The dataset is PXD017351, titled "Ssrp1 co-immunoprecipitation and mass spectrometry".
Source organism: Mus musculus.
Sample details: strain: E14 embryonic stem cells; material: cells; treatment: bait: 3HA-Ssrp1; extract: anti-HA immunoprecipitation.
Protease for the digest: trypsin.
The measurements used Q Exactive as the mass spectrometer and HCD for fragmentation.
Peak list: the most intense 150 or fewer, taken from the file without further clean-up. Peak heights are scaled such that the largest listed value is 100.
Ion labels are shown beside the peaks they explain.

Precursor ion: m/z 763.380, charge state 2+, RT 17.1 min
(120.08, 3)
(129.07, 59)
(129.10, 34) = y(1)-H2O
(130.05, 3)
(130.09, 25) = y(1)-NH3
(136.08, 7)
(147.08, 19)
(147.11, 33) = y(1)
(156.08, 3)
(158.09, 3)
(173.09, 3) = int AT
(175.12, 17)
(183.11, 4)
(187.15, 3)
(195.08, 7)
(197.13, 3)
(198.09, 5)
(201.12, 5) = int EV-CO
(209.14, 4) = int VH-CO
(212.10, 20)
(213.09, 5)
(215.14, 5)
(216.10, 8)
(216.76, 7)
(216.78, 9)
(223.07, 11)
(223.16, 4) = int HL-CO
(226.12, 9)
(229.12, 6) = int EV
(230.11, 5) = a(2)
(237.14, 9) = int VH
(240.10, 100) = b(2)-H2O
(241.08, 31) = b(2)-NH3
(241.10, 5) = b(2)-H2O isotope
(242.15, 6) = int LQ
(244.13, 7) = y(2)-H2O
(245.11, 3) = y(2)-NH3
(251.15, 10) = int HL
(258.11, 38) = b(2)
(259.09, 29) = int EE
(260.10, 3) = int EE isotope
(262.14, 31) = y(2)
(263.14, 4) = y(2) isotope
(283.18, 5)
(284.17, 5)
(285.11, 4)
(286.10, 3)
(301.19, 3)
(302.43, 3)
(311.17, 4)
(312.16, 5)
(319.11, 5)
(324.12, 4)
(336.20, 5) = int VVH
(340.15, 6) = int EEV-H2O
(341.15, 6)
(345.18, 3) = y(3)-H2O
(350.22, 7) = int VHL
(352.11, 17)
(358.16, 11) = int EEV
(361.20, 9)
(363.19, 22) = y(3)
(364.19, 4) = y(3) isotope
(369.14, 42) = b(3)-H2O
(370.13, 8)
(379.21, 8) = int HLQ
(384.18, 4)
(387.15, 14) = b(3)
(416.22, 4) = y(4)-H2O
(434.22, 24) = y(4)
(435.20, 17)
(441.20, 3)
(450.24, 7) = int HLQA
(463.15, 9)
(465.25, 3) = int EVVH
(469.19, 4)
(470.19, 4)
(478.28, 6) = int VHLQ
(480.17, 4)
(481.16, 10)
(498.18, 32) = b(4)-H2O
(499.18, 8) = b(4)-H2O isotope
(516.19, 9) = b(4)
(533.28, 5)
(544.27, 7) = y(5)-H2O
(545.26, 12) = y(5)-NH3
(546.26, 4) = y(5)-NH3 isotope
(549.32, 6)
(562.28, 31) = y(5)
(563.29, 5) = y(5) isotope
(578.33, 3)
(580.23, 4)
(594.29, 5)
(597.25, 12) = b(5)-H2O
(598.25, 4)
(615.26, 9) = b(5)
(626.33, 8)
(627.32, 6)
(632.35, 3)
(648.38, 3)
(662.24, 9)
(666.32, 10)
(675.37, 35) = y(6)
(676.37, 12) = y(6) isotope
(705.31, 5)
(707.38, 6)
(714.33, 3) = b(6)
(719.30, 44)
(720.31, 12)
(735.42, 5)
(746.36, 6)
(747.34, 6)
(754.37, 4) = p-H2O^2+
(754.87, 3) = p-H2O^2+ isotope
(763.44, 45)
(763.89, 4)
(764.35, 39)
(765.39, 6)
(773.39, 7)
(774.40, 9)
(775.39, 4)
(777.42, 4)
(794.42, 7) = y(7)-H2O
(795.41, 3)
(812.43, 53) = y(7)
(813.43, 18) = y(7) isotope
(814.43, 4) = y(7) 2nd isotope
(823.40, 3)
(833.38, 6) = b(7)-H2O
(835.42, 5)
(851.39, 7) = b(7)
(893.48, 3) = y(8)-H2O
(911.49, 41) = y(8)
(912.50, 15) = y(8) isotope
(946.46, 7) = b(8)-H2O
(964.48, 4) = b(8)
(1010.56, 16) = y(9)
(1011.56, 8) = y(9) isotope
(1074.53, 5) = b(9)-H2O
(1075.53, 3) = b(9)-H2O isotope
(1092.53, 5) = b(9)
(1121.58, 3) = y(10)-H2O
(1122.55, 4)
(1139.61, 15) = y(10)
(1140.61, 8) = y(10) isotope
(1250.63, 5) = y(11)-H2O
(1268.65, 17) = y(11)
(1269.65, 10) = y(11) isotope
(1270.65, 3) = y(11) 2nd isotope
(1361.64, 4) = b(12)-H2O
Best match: EQEEVVHLQATDK [99%]
Formula: C64H104N18O25
Monoisotopic mass: 1524.7420 Da
Bonds covered: 11 of 12
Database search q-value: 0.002
Termini: one end was not made by the enzyme
Order not shown by the fragments: E1-Q2